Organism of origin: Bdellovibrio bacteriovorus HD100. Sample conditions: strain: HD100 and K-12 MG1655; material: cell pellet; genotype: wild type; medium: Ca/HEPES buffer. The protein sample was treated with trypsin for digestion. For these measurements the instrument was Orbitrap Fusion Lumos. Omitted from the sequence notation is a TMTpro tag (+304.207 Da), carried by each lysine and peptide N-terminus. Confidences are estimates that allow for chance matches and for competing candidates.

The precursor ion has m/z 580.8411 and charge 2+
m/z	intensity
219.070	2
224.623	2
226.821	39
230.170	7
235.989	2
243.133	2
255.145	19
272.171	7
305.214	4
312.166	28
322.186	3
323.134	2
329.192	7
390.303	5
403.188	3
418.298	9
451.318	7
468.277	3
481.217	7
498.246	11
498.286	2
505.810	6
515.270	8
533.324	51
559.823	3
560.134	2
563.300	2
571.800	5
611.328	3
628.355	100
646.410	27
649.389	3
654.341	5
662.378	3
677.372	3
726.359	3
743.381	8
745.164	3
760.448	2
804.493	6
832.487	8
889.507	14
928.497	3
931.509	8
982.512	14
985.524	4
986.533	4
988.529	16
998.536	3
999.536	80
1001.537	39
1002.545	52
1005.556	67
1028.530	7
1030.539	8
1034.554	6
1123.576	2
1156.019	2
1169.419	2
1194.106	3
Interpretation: LDIWGPR
How sure: likely
Could also be: LDLWGPR [unlikely]
The I/L forms fit the peaks equally well.
Peak annotations (best match):
  628.355 y5
  533.324 b2
  312.166 y3-NH3
  646.410 b3
  255.145 y2-NH3
  889.507 b5
  498.246 y4-NH3
  418.298 b1
  832.487 b4
  515.270 y4
  743.381 y6
  272.171 y2
  329.192 y3
  804.493 a4
  390.303 a1
  305.214 cleaved tag
  611.328 y5-NH3
  726.359 y6-NH3